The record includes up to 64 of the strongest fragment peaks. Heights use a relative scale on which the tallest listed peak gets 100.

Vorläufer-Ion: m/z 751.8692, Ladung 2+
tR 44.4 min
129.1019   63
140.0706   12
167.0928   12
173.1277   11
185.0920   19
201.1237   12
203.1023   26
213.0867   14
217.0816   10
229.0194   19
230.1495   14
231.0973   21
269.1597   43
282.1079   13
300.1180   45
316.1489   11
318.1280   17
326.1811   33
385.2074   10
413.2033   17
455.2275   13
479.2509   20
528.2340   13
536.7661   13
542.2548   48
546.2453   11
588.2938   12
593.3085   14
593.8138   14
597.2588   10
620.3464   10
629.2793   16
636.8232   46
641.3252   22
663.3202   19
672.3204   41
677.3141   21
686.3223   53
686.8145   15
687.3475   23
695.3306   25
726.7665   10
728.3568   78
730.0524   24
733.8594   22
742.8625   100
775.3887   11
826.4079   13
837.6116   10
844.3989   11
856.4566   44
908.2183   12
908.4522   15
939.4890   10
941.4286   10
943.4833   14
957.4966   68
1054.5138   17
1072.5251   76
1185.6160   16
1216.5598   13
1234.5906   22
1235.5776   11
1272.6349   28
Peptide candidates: {"ETSLDTKSVSEGHL": 0.99}
Modifications: none
Monoisotopic mass: 1501.7260 Da
Precursor error: -1.4 ppm
Bonds covered: 13 of 13
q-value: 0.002
Protein: Glial fibrillary acidic protein (GFAP, P14136)
Residues: 391-404
Species: Homo sapiens
Residues whose order the peaks leave open: none
Ions assigned: 173.1277: int(SL-CO) | 201.1237: int(SL) | 203.1023: a2 | 213.0867: b2-H2O | 217.0816: int(DT) | 230.1495: int(TK) | 231.0973: b2 | 269.1597: y2 | 300.1180: b3-H2O | 316.1489: int(SLD) | 318.1280: b3 | 326.1811: y3 | 413.2033: b4-H2O | 455.2275: y4 | 479.2509: y9^2 | 528.2340: b5-H2O | 536.7661: y10^2 | 542.2548: y5 | 546.2453: b5 | 593.3085: y11^2 | 593.8138: y11^2 13C | 629.2793: b6-H2O | 636.8232: y12^2 | 641.3252: y6 | 677.3141: b13-H2O^2 | 686.3223: b13^2 | 687.3475: y13^2 | 728.3568: y7 | 742.8625: precursor-H2O^2 | 775.3887: b7 | 844.3989: b8-H2O | 856.4566: y8 | 939.4890: y9-H2O | 943.4833: b9-H2O | 957.4966: y9 | 1054.5138: y10-H2O | 1072.5251: y10 | 1185.6160: y11 | 1216.5598: b12-H2O | 1234.5906: b12 | 1272.6349: y12

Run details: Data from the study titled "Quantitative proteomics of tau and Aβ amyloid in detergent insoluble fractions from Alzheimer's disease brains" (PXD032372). The sample was sourced from Homo sapiens. Experimental condition: material: frontal cortex; clinical group: Alzheimer's disease. Protease for the digest: Lys-N. Run on Orbitrap Eclipse, fragmented with HCD.